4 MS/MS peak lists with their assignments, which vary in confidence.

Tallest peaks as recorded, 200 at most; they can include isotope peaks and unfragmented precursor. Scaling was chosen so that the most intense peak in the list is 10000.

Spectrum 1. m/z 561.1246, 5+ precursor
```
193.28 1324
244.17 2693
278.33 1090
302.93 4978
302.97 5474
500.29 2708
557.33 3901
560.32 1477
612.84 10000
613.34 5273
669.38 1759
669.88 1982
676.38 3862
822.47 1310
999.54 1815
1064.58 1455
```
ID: VKEERPLFPQILSSIELLQHSLPK
Confidence: good
Modifications: none
Monoisotopic mass: 2800.5851 Da
Bond coverage: 6 of 23
Protein match: RAF proto-oncogene serine/threonine-protein kinase (RAF1, P04049)
Observed mass: 2800.587 Da
Peak assignments:
612.84 → b10 2+
613.34 → b10 2+ isotope
676.38 → y12 2+
500.29 → b8 2+
244.17 → y2
669.88 → b11 2+ isotope
999.54 → b8
669.38 → b11 2+
822.47 → y7

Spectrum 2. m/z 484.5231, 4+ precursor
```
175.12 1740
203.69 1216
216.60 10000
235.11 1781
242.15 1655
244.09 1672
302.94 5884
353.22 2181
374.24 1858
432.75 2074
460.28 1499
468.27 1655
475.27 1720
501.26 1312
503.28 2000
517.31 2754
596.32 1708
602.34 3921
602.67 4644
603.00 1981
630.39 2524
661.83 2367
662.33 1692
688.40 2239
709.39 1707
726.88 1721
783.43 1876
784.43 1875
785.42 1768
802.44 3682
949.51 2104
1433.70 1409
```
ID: IQKLLQDFFNGKELNK
Confidence: firm
Modifications: none
Monoisotopic mass: 1934.0625 Da
Bond coverage: 8 of 15
Observed mass: 1934.063 Da
Peak assignments:
802.44 → y7
661.83 → y11-NH3 2+
688.40 → y6
353.22 → b3-NH3
949.51 → y8
503.28 → y4
783.43 → y13 2+
374.24 → y3
726.88 → y12 2+
475.27 → y8 2+
662.33 → y11-NH3 2+ isotope
242.15 → b2

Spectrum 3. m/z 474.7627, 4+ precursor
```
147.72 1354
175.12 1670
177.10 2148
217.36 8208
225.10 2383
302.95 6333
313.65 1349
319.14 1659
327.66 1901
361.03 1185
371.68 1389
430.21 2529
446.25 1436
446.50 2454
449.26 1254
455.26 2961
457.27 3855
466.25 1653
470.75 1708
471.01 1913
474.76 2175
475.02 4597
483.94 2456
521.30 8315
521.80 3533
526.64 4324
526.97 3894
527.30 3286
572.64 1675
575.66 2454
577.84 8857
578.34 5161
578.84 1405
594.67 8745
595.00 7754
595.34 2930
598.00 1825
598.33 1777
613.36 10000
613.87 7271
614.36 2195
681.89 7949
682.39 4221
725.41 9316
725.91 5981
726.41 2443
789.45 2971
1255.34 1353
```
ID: NGFKSHALQLNNRQIR
Confidence: firm
Modifications: none
Monoisotopic mass: 1895.0238 Da
Bond coverage: 10 of 15
Observed mass: 1895.022 Da
Peak assignments:
613.36 → y10 2+
725.41 → y12 2+
577.84 → y9 2+
594.67 → y15 3+
521.30 → y8 2+
681.89 → y11 2+
595.00 → y15 3+ isotope
725.91 → y12 2+ isotope
578.34 → y9 2+ isotope
526.64 → y13 3+
682.39 → y11 2+ isotope
526.97 → y13 3+ isotope
457.27 → y7 2+
521.80 → y8 2+ isotope
527.30 → y13 3+ 2nd isotope
789.45 → y13 2+
595.34 → y15 3+ 2nd isotope
430.21 → b4-NH3
483.94 → y12 3+
446.50 → y15 4+ isotope
575.66 → y14 3+
726.41 → y12 2+ 2nd isotope
225.10 → int SH
474.76 → prec 4+
327.66 → b6-NH3 2+
175.12 → y1
319.14 → b3
446.25 → y15 4+
578.84 → y9 2+ 2nd isotope
371.68 → b7 2+

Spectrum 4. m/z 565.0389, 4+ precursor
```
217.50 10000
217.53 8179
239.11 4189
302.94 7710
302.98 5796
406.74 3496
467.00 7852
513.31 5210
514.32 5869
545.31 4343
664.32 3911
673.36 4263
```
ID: THYDAKKQQNQELQEQLR
Confidence: tentative
Observed mass: 2256.126 Da
Peak assignments:
545.31 → y4
673.36 → y5
239.11 → b2

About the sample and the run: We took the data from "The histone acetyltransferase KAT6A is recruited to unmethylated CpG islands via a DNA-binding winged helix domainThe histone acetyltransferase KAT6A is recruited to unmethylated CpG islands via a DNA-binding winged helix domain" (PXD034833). The sample material stems from Homo sapiens. Digest: trypsin. Run on Q Exactive HF, fragmented with HCD.